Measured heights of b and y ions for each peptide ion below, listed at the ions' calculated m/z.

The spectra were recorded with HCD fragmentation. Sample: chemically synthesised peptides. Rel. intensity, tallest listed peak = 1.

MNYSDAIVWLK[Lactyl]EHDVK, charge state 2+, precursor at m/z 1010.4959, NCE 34
mz: 147.113, y: 0.17, label: y1
mz: 246.091, y: 0.98, label: b2
mz: 246.181, y: 0.22, label: y2
mz: 361.208, y: 0.13, label: y3
mz: 409.154, y: 0.22, label: b3
mz: 496.186, y: 0.03, label: b4
mz: 498.267, y: 0.67, label: y4
mz: 611.213, y: 0.08, label: b5
mz: 627.310, y: 0.37, label: y5
mz: 682.250, y: 0.22, label: b6
mz: 795.334, y: 0.10, label: b7
mz: 827.426, y: 0.57, label: y6
mz: 894.403, y: 0.05, label: b8
mz: 940.510, y: 0.48, label: y7
mz: 1126.589, y: 1.00, label: y8
mz: 1225.658, y: 0.97, label: y9
mz: 1338.742, y: 0.38, label: y10
mz: 1409.779, y: 0.18, label: y11
mz: 1524.806, y: 0.14, label: y12
mz: 1611.838, y: 0.23, label: y13
mz: 1774.901, y: 0.07, label: y14

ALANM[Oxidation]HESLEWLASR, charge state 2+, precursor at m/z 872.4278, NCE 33
mz: 175.119, y: 0.56, label: y1
mz: 185.128, y: 0.43, label: b2
mz: 256.166, y: 0.16, label: b3
mz: 262.151, y: 0.21, label: y2
mz: 333.188, y: 0.23, label: y3
mz: 370.208, y: 0.16, label: b4
mz: 446.272, y: 0.28, label: y4
mz: 517.244, y: 0.07, label: b5
mz: 614.309, y: 0.38, label: y10 2+
mz: 632.352, y: 0.42, label: y5
mz: 654.303, y: 0.07, label: b6
mz: 687.827, y: 0.06, label: y11 2+
mz: 744.849, y: 0.10, label: y12 2+
mz: 761.394, y: 0.38, label: y6
mz: 780.367, y: 0.13, label: y13 2+
mz: 783.345, y: 0.09, label: b7
mz: 874.478, y: 0.35, label: y7
mz: 961.510, y: 1.00, label: y8
mz: 1090.553, y: 0.99, label: y9
mz: 1112.504, y: 0.08, label: b10
mz: 1227.612, y: 0.91, label: y10
mz: 1374.647, y: 0.06, label: y11

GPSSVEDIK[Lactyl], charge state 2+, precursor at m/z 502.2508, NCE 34
mz: 155.081, y: 0.55, label: b2
mz: 242.114, y: 0.12, label: b3
mz: 329.146, y: 0.03, label: b4
mz: 338.182, y: 0.03, label: y5 2+
mz: 425.214, y: 0.03, label: y7 2+
mz: 473.740, y: 0.11, label: y8 2+
mz: 557.257, y: 0.13, label: b6
mz: 576.288, y: 0.28, label: y4
mz: 675.356, y: 0.23, label: y5
mz: 762.388, y: 0.41, label: y6
mz: 849.420, y: 1.00, label: y7